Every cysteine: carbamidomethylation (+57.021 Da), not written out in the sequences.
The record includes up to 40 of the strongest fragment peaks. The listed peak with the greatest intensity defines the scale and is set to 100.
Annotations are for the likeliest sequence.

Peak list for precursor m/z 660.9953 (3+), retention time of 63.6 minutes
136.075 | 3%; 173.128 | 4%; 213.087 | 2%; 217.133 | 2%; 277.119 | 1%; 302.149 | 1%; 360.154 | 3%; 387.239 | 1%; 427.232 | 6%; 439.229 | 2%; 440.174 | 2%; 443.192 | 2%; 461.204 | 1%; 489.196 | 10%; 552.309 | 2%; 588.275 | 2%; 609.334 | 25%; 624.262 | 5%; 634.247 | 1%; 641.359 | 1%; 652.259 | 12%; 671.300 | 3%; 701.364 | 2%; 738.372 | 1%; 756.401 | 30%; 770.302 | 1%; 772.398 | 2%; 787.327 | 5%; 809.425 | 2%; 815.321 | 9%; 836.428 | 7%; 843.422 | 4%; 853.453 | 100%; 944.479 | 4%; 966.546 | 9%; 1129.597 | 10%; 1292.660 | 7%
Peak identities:
ion	m/z
y7	853.45
y6	756.40
y5	609.33
internal-PDFEY	652.26
internal-PDFE	489.20
y9	1129.60
internal-PDFEYY	815.32
y8	966.55
y10	1292.66
y7-NH3	836.43
y7²⁺	427.23
a2	173.13
b6-H2O	671.30
internal-PDF	360.15
imm(Y)	136.08
y3	439.23
internal-PD	213.09
y4	552.31
internal-PFG	302.15
internal-FE	277.12
Top hit: SLPDFEYYLPFGLTYR - 0.99
Elemental formula: C97H133N19O26; Theoretical neutral mass: 1979.9669 Da; Bond coverage: 8 of 15; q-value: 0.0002; Protein match: Uncharacterized protein (PPAR00522_LOCUS2474, A0A7S0YAP9); Observed mass: 1979.964 Da; Residues whose order the peaks leave open: S1-E6, T14-R16

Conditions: Species sampled: Polytomella sp. SAG 198.80. Sample conditions: strain: SAG 198.80; material: cells; medium: HBP medium with butyrate (1 gC/L); time: exponential growth phase. Proteins were digested with trypsin. Source instrument: Q Exactive HF.